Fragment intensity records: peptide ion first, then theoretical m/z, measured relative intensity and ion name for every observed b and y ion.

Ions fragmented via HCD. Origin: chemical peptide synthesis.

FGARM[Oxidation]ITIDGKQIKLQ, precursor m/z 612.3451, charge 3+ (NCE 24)
147.076 999 y1
260.160 255 y2
346.681 21 b6++
379.250 55 y6++
388.255 105 y3
397.205 117 b7++
407.761 858 y7++
453.747 54 b8++
465.274 129 y8++
501.340 137 y4
511.260 121 b9++
521.816 48 y9++
539.771 23 b10++
603.819 226 b11++
629.398 293 y5
667.848 139 b12++
692.355 75 b6
724.390 173 b13++
757.493 27 y6
780.451 32 y13++
788.437 227 b14++
793.403 82 b7
814.515 61 y7
844.979 480 b15++
906.487 101 b8
929.541 131 y8
1021.514 264 b9
1078.535 40 b10

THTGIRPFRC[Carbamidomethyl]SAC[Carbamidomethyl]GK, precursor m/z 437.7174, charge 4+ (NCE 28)
147.113 28 y1
204.134 15 y2
239.114 198 b2
333.688 17 b6++
340.162 15 b3
356.202 4 b9+++
361.501 5 y9+++
364.165 12 y3
397.183 5 b4
435.202 11 y4
462.235 10 b12+++
470.236 87 y12+++
493.221 6 y8++
503.919 999 y13+++
515.578 17 b13+++
522.234 11 y5
534.586 72 b14+++
541.747 85 y9++
549.605 150 y14+++
704.850 12 y12++
755.374 15 y13++

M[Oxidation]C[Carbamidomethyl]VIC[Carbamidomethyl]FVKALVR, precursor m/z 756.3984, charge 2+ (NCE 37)
175.119 999 y1
308.073 668 b2
407.142 712 b3
586.404 292 y5
685.472 285 y6
832.540 418 y7
992.571 838 y8
1105.655 935 y9
1204.724 292 y10

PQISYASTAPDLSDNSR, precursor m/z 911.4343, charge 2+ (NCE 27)
175.119 67 y1
226.119 946 b2
339.203 505 b3
376.194 194 y3
426.235 179 b4
491.221 66 y4
578.253 103 y5
589.298 73 b5
660.335 170 b6
691.337 203 y6
747.367 69 b7
806.364 61 y7
903.417 999 y8
919.452 101 b9
974.454 374 y9
1075.501 316 y10
1162.533 520 y11
1233.571 482 y12
1396.634 194 y13
1483.666 387 y14
1596.750 272 y15

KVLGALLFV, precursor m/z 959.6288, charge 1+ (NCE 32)
228.171 32 b2
265.155 89 y2
341.255 112 b3
378.239 29 y3
398.276 44 b4
469.313 499 b5
582.397 959 b6
695.481 999 b7
732.465 55 y7
842.550 589 b8

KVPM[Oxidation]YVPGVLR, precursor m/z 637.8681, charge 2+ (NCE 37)
175.119 104 y1
228.171 40 b2
271.176 40 y5++
288.203 18 y2
320.711 3 y6++
387.271 4 y3
444.293 27 y4
472.259 3 b4
475.760 23 y8++
524.286 420 y9++
541.346 999 y5
573.821 5 y10++
640.414 231 y6
734.391 2 b6
803.477 660 y7
950.513 135 y8
1047.566 120 y9
1146.634 6 y10

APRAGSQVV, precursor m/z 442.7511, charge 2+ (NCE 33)
118.086 163 y1
169.097 6 b2
217.155 86 y2
227.132 6 b5++
325.198 21 b3
334.677 57 b7++
384.212 8 b8++
396.235 7 b4
453.257 37 b5
489.267 2 y5
540.289 116 b6
668.347 999 b7
716.405 9 y7
767.416 123 b8
813.458 7 y8

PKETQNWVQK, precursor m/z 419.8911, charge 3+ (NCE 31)
147.113 957 y1
178.102 199 b3++
226.155 370 b2
275.171 659 y2
355.198 204 b3
374.240 999 y3
456.245 146 b4
560.319 762 y4
580.807 196 y9++
674.362 666 y5
698.347 249 b6
884.426 160 b7

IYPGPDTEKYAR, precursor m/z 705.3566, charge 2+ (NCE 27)
175.119 3 y1
246.156 1 y2
277.155 35 b2
374.207 1 b3
409.219 3 y3
431.229 3 b4
490.246 30 y8++
518.757 26 y9++
537.314 5 y4
567.283 999 y10++
648.815 64 y11++
666.357 4 y5
767.405 12 y6
882.432 2 y7
979.484 16 y8
1036.506 18 y9
1133.559 92 y10

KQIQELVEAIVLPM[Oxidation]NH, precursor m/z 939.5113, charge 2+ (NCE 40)
156.077 410 y1
257.161 143 b2
270.120 435 y2
370.245 161 b3
417.155 110 y3
484.774 24 b8++
498.303 46 b4
514.208 999 y4
520.293 15 b9++
627.292 90 y5
726.360 29 y6
740.430 101 b6
839.499 83 b7
910.482 19 y8
968.541 48 b8
1039.578 139 b9
1152.662 65 b10
1251.731 31 b11